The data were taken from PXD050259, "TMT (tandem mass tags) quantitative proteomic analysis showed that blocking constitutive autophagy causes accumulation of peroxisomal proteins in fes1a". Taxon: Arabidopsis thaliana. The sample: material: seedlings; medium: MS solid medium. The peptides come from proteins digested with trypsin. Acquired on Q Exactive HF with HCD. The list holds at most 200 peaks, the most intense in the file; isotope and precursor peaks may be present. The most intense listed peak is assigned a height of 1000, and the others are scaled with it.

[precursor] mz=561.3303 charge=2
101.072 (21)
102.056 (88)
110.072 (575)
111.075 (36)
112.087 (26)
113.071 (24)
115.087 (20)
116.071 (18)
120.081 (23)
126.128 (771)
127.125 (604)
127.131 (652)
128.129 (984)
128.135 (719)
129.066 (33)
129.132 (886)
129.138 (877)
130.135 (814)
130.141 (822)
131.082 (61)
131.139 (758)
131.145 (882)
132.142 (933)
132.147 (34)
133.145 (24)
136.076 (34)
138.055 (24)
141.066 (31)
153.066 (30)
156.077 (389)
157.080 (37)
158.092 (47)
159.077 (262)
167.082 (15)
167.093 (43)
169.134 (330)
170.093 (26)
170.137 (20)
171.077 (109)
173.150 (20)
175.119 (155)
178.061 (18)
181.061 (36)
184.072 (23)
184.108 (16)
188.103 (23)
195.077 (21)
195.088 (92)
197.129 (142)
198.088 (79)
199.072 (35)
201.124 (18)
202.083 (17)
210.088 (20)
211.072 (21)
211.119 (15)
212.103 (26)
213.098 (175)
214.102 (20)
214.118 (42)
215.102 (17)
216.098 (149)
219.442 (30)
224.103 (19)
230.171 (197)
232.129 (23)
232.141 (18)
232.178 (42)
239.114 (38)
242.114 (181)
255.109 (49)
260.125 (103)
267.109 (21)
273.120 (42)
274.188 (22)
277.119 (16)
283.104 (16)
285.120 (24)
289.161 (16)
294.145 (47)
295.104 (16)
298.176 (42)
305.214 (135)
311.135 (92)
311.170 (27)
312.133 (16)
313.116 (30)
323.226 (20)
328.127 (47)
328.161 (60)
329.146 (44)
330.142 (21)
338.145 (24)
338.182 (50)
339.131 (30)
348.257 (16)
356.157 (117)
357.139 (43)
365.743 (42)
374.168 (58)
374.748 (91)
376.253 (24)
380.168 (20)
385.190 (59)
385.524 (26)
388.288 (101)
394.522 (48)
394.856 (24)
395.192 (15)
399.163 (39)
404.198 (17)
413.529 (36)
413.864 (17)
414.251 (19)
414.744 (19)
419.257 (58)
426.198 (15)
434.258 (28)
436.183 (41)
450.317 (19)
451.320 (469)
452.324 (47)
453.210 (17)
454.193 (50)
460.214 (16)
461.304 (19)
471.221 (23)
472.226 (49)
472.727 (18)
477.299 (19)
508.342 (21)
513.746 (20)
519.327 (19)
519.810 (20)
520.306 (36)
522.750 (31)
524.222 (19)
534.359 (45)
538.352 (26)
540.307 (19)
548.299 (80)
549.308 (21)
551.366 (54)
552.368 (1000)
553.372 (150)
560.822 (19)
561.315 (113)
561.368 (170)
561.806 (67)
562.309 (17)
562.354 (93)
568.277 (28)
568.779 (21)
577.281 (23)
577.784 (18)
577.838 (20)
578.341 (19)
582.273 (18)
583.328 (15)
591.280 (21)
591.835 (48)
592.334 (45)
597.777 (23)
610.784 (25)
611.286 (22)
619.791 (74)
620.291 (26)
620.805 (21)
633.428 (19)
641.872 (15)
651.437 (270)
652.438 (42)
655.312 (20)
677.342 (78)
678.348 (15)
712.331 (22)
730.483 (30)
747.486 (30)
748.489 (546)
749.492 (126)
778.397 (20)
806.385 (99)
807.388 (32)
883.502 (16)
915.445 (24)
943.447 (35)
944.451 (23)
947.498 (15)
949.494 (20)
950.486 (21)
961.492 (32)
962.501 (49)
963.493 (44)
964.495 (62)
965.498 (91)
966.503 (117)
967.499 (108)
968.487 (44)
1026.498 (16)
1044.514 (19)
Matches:
- TGTNPVTK[+304.2071], probability 99%
Mods: a TMTpro tag on K8
Molecular formula: C42[13C]7H85N11[15N]2O16
Theoretical neutral mass: 1120.6413 Da
Error: +4.2 ppm
Intensity explained: 65%
Backbone bonds with an ion: 6 of 7
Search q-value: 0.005
Source protein: WD-40 repeat-containing protein MSI4 (MSI4, O22607)
Protein positions: 324-331
Protein's organism: Arabidopsis thaliana
Precursor neutral mass: 1120.646 Da
Residues whose order the peaks leave open: T1-G2
Peak identities:
- 451.32: y1 +K[+304.2071]
- 552.37: y2 +T
- 651.44: y3 +V
- 748.49: y4 +P
- 374.75: y4^2+
- 159.08: b2 +TG
- 260.13: b3 +T
- 374.17: b4 +N
- 471.22: b5 +P
- 534.36: y2-H2O
- 633.43: y3-H2O
- 730.48: y4-H2O
- 365.74: y4-H2O^2+
- 141.07: b2-H2O
- 242.11: b3-H2O
- 356.16: b4-H2O
- 357.14: b4-NH3
- 453.21: b5-H2O
- 454.19: b5-NH3
- 232.13: a3
- 255.11: int. GTN-H2O
- 273.12: int. GTN
- 298.18: int. PVT
- 311.17: int. NPV
- 305.21: tag ion
- 126.13: tag reporter
- 127.13: tag reporter
- 127.13: tag reporter
- 128.13: tag reporter
- 128.14: tag reporter
- 129.13: tag reporter
- 129.14: tag reporter
- 130.14: tag reporter
- 130.14: tag reporter
- 131.14: tag reporter
- 131.15: tag reporter
- 132.14: tag reporter
- 132.15: tag reporter
- 133.15: tag reporter
- 452.32: y1 isotope
- 553.37: y2 isotope
- 652.44: y3 isotope
- 749.49: y4 isotope